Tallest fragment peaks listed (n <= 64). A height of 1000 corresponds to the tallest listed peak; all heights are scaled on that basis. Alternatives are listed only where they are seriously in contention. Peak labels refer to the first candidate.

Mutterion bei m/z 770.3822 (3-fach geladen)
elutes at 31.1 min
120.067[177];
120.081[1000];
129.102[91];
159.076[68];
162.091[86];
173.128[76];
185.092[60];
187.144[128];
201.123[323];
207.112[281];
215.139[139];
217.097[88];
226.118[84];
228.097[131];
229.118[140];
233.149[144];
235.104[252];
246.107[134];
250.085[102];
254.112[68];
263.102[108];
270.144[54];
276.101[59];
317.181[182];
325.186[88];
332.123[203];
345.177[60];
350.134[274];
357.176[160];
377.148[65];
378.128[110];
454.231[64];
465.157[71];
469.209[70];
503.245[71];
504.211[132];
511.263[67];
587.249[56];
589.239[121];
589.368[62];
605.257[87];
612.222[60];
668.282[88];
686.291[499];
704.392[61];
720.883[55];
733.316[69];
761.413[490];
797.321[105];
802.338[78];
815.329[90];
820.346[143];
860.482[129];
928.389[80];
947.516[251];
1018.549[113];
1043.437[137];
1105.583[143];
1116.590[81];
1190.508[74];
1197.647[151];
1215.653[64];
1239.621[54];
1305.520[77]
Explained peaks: {"120.067": "y1", "233.149": "y2", "589.368": "y5", "704.392": "y6", "761.413": "y7", "860.482": "y8", "947.516": "y9", "1018.549": "y10", "1105.583": "y11", "229.118": "b2", "357.176": "b3", "504.211": "b4", "605.257": "b5", "733.316": "b6", "820.346": "b7", "215.139": "y2-H2O", "587.249": "b5-H2O", "802.338": "b7-H2O", "201.123": "a2", "228.097": "SAS-H2O internal", "246.107": "SAS internal", "345.177": "SASV internal", "377.148": "QM[Oxidation]T internal"}
Top candidate: DIQM[Oxidation]TQSPSSLSASVGDRVTIT
Confidence in the match: firm, 99%
Modifications: oxidation on M4; Formula: C94H161N27O38S; Precursor mass error: +1.3 ppm; Intensity explained: 37%; Order taken from the database: D1-I2, P8-L11, R18-T20

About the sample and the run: Source organism: Homo sapiens. Sample details: material: urine; clinical group: healthy; extract: protein fraction (ultrafiltration retentate, digested); fraction: fraction 3-5; method: LC-MS/MS, Q Exactive. Precursors were fragmented using HCD.